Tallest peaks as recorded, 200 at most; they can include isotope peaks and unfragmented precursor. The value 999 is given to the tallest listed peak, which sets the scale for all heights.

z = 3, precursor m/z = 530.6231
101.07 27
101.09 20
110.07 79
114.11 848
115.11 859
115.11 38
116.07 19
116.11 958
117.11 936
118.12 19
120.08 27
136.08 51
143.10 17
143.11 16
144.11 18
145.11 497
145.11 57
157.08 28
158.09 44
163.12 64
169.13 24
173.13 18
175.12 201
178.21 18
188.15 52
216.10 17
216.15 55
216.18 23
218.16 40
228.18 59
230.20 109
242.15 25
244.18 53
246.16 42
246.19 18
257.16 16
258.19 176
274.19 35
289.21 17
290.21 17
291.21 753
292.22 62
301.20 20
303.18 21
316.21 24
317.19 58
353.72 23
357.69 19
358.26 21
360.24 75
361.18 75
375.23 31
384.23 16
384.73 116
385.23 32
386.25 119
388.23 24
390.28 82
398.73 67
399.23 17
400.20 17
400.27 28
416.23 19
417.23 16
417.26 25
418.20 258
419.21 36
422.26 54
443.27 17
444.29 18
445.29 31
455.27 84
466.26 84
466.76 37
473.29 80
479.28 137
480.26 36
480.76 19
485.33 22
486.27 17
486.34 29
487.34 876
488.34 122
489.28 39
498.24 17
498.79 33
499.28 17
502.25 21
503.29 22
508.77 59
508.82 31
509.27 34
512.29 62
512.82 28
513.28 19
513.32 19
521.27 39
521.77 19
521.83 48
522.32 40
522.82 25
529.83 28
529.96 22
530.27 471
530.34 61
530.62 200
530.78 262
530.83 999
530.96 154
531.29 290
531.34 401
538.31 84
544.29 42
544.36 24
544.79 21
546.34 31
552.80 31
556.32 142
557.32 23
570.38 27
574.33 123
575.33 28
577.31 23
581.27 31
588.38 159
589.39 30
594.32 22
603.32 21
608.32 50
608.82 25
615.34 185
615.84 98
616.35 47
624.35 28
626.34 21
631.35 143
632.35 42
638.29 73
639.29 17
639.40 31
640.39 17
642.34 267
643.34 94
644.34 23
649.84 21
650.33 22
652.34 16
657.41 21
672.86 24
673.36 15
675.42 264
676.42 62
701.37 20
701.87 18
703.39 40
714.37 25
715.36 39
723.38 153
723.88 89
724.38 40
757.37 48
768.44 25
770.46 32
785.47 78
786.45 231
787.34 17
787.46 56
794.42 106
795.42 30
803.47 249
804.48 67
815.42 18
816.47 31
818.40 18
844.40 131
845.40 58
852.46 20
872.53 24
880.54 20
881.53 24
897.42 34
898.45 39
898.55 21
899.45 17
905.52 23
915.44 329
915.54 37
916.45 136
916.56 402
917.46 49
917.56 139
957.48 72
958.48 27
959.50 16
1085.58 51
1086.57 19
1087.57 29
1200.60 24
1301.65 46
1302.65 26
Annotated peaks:
m/z 175.12: y1+
m/z 274.19: y2+
m/z 375.23: y3+
m/z 503.29: y4+
m/z 574.33: y5+
m/z 631.35: y6+
m/z 794.42: y7+
m/z 957.48: y8+
m/z 615.34: y9++
m/z 672.86: y10++
m/z 246.16: b1+
m/z 361.18: b2+
m/z 317.19: b3++
m/z 398.73: b4++
m/z 959.50: b5+
m/z 480.26: b5++
m/z 508.77: b6++
m/z 1087.57: b7+
m/z 544.29: b7++
m/z 608.32: b8++
m/z 158.09: y1-NH3+
m/z 257.16: y2-NH3+
m/z 486.27: y4-NH3+
m/z 556.32: y5-H2O+
m/z 649.84: b9-H2O++
m/z 650.33: b9-NH3++
m/z 218.16: a1+
m/z 530.62: p+++
m/z 101.07: imm Q
m/z 136.08: imm Y
m/z 145.11: intact tag
m/z 114.11: reporter ion
m/z 115.11: reporter ion
m/z 115.11: reporter ion
m/z 116.11: reporter ion
m/z 117.11: reporter ion
m/z 118.12: reporter ion isotope
m/z 399.23: b4++ isotope
m/z 480.76: b5++ isotope
m/z 509.27: b6++ isotope
m/z 530.96: p+++ isotope
m/z 531.29: p+++ 2nd isotope
m/z 544.79: b7++ isotope
m/z 557.32: y5-H2O+ isotope
m/z 575.33: y5+ isotope
m/z 608.82: b8++ isotope
m/z 615.84: y9++ isotope
m/z 616.35: y9++ 2nd isotope
m/z 632.35: y6+ isotope
m/z 673.36: y10++ isotope
m/z 795.42: y7+ isotope
m/z 958.48: y8+ isotope
Assignment: [+144.1021]-TDK[+144.1021]YYGAQTVR (99%)
Modifications: an iTRAQ 4-plex tag on the N-terminus and an iTRAQ 4-plex tag on K3; Calculated monoisotopic mass: 1588.8453 Da; Matched intensity: 38%; Bond coverage: 10 of 10; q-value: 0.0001; Source protein: Fumarate hydratase, mitochondrial (Fh, P97807); Protein positions: 61-71; Protein's organism: Mus musculus; Termini: one end was not made by the enzyme

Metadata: Sample from Mus musculus. The digest was prepared with trypsin. Instrument | Q Exactive.